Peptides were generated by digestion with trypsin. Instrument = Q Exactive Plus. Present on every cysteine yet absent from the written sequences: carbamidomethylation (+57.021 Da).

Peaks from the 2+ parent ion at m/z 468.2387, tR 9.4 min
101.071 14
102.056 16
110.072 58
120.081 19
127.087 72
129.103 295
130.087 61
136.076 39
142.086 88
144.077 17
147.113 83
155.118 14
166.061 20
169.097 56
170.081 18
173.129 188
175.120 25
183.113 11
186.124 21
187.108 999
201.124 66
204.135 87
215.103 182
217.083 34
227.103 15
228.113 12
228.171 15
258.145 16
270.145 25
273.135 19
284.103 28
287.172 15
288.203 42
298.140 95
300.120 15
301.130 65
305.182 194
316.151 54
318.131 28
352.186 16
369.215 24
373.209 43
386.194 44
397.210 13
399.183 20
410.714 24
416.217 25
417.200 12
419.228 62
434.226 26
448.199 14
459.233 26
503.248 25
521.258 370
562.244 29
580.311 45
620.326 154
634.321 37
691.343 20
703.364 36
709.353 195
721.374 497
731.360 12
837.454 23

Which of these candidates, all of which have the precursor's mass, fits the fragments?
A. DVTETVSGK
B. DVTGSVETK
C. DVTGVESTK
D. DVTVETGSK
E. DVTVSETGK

(E)

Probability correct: 99%
Peaks accounted for: 102.056 immonium E | 129.103 y1-18 | 130.087 y1-17 | 147.113 y1 | 173.129 internal VT-28 | 183.113 internal VT-18 | 186.124 y2-18 | 187.108 a2 | 201.124 internal VT | 204.135 y2 | 215.103 b2 | 217.083 internal SE | 287.172 y3-18 | 298.140 b3-18 | 300.120 internal SET-18 | 305.182 y3 | 316.151 b3 | 318.131 internal SET | 352.186 y7-18^2 | 397.210 b4-18 | 416.217 y4-18 | 417.200 y4-17 | 434.226 y4 | 459.233 parent-18^2 | 503.248 y5-18 | 521.258 y5 | 620.326 y6 | 703.364 y7-18 | 721.374 y7